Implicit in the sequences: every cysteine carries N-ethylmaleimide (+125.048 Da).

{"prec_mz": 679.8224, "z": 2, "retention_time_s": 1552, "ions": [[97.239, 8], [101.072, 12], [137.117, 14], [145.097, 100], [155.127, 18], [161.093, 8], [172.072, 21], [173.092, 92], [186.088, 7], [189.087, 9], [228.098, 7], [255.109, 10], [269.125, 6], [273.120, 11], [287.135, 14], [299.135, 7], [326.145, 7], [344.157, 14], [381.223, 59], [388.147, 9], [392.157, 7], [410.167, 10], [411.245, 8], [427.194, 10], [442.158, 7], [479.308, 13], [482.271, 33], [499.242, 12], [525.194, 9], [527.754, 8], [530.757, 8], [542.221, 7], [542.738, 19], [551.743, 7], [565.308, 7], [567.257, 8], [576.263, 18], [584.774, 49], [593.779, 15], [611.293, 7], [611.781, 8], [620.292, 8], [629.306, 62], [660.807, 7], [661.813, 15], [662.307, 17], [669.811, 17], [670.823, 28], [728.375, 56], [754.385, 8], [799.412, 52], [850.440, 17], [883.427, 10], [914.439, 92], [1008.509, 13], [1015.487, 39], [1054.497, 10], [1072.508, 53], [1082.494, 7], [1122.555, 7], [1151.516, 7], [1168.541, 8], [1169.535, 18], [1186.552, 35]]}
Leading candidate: TANGTDAVM[+15.9949]TPEK[+8.0142]
Chance of being right: 0.99
Modifications: oxidation on M9 and a heavy SILAC label on K13
Chemical formula: C48[13C]6H91N13[15N]2O23S
Monoisotopic mass: 1357.6275 Da
Precursor mass error: +2.0 ppm
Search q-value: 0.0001
Marked peaks: 137.117 -> y1-H2O | 145.097 -> a2 | 155.127 -> y1 | 172.072 -> int NG | 173.092 -> b2 | 186.088 -> int AN | 255.109 -> int NGT-H2O | 269.125 -> b3-H2O | 273.120 -> int NGT | 287.135 -> b3 | 326.145 -> b4-H2O | 344.157 -> b4 | 381.223 -> y3 | 388.147 -> int NGTD | 427.194 -> b5-H2O | 482.271 -> y4 | 499.242 -> y9-H2O++ | 527.754 -> y10-H2O++ | 542.221 -> b6-H2O | 565.308 -> y5-CH4SO | 584.774 -> y11-H2O++ | 593.779 -> y11++ | 611.293 -> y5-H2O | 620.292 -> y12-H2O++ | 629.306 -> y5 | 670.823 -> precursor-H2O++ | 728.375 -> y6 | 799.412 -> y7 | 850.440 -> y8-CH4SO | 914.439 -> y8 | 1008.509 -> y10-CH4SO | 1015.487 -> y9 | 1054.497 -> y10-H2O | 1072.508 -> y10 | 1122.555 -> y11-CH4SO | 1168.541 -> y11-H2O | 1169.535 -> y11-NH3 | 1186.552 -> y11

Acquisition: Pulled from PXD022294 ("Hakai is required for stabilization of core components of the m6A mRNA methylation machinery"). Organism(s): Drosophila melanogaster. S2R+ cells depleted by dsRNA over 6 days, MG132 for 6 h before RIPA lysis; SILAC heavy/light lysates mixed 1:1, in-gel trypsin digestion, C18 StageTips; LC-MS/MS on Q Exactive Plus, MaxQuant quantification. Conditions of this sample: strain: S2R+; material: cells; silac mix: Hakai knockdown (heavy) vs lacZ control knockdown (light), forward. Digestion protease: trypsin. Precursors were fragmented using HCD; instrument: Q Exactive Plus.